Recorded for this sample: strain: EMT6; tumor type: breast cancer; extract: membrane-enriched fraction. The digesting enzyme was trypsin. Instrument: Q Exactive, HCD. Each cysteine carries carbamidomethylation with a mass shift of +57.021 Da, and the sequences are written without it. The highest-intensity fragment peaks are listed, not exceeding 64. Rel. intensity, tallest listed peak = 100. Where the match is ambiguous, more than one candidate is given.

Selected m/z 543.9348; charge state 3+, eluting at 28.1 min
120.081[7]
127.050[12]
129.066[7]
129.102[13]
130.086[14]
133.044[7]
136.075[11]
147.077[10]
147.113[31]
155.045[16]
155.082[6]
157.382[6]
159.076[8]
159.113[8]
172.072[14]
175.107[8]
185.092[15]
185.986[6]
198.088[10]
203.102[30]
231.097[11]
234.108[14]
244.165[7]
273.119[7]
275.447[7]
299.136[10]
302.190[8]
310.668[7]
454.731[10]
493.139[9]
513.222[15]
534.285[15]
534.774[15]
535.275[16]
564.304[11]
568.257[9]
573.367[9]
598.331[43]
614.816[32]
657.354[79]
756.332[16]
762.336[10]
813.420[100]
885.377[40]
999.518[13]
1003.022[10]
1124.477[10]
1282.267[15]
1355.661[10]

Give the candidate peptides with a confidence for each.
GNTETGASVSQTNHVK
Conf.: 99%

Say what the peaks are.
129.102,y1-H2O+
130.086,y1-NH3+
147.113,y1+
155.045,b2-NH3+
172.072,b2+
273.119,b3+
598.331,y5+
614.816,y12++
813.420,y7+
999.518,y9+

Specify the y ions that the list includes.
y1, y5, y7, y9 and y12.

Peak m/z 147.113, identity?
At m/z 147.113 the ion is y1+, which denotes the last residue (K), charge 1+.

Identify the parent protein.
Cyclin-dependent kinase 13 (Cdk13, Q69ZA1), residues 499 to 514.